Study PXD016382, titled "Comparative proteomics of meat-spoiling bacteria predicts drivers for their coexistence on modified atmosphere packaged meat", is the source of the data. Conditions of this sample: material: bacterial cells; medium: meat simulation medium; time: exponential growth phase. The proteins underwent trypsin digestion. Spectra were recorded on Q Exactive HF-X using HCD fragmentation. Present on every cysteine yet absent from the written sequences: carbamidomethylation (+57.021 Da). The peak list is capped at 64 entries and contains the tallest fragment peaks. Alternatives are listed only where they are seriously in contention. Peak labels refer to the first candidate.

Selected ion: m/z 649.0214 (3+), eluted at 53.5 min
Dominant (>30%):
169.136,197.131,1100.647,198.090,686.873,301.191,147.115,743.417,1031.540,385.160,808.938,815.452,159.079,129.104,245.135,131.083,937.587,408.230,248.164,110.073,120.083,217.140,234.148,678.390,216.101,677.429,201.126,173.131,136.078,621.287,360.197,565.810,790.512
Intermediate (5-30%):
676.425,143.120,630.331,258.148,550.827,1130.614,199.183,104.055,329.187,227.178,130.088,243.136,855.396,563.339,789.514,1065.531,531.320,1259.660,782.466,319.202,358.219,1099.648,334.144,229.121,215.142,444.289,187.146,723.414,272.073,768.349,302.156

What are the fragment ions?
147.115 (y1), 248.164 (y2), 319.202 (y3), 723.414 (y6), 1031.540 (y9), 1130.614 (y10), 565.810 (y10^2+), 1259.660 (y11), 630.331 (y11^2+), 686.873 (y12^2+), 743.417 (y13^2+), 808.938 (y14^2+), 159.079 (b2), 216.101 (b3), 329.187 (b4), 815.452 (b8), 129.104 (y1-18), 130.088 (y1-17), 301.191 (y3-18), 198.090 (b3-18), 131.083 (a2), 258.148 (int(SGL)), 302.156 (int(GLM)), 358.219 (int(LML)), 104.055 (imm. M), 110.073 (imm. H), 136.078 (imm. Y)

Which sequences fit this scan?
ASGLMLLEVGNHYQLATK - very high, 99%

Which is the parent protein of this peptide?
Segregation and condensation protein B (scpB, A0AAW9JUC5, Carnobacterium maltaromaticum), residues 51 to 68.